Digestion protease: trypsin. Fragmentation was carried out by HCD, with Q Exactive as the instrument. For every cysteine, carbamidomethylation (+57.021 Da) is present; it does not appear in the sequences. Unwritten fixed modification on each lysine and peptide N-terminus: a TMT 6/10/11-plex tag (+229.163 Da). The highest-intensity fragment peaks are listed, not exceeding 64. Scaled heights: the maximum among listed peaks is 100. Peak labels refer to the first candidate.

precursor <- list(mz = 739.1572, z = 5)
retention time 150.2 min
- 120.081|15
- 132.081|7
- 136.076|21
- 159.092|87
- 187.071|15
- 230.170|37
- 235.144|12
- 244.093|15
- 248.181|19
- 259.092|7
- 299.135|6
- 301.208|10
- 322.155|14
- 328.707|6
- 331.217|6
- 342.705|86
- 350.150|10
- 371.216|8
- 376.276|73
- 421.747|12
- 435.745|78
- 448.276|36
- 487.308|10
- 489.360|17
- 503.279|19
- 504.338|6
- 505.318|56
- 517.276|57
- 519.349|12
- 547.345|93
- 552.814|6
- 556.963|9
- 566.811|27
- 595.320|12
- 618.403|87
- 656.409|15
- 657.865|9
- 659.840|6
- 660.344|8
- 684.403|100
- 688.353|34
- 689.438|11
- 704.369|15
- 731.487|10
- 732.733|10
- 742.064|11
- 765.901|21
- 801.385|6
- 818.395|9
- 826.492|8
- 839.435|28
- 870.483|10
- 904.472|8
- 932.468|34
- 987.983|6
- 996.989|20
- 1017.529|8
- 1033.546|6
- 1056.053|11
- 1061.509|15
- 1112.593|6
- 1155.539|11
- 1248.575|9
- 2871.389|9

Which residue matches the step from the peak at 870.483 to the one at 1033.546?
The peaks are 163.063 apart, matching tyrosine (Y) with residue mass 163.063.

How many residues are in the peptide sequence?
28 residues in total.

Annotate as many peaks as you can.
376.276 = y1+, 505.318 = y2+, 618.403 = y3+, 689.438 = y4+, 301.208 = b1+, 448.276 = b2+, 547.345 = b3+, 684.403 = b4+, 342.705 = b4++, 870.483 = b5+, 435.745 = b5++, 1033.546 = b6+, 517.276 = b6++, 566.811 = b7++, 595.320 = b8++, 659.840 = b9++, 688.353 = b10++, 818.395 = b12++, 487.308 = y2-H2O+, 519.349 = a3+, 656.409 = a4+, 187.071 = internal GE, 244.093 = internal GEG, 259.092 = internal EE, 322.155 = internal WY-CO, 350.150 = internal WY, 120.081 = imm. F, 136.076 = imm. Y, 159.092 = imm. W, 230.170 = intact tag, 660.344 = b9++ isotope

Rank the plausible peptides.
AFVHWYVGEGMEEGEFSEAREDM[+15.9949]AALEK
Posterior probability: 95%

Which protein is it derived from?
Tubulin alpha-1A chain (TUBA1A, Q71U36), residues 403 to 430 (shared; other genes: 3).

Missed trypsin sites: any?
1 in total, after R20.

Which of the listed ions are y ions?
y1, y2, y3 and y4.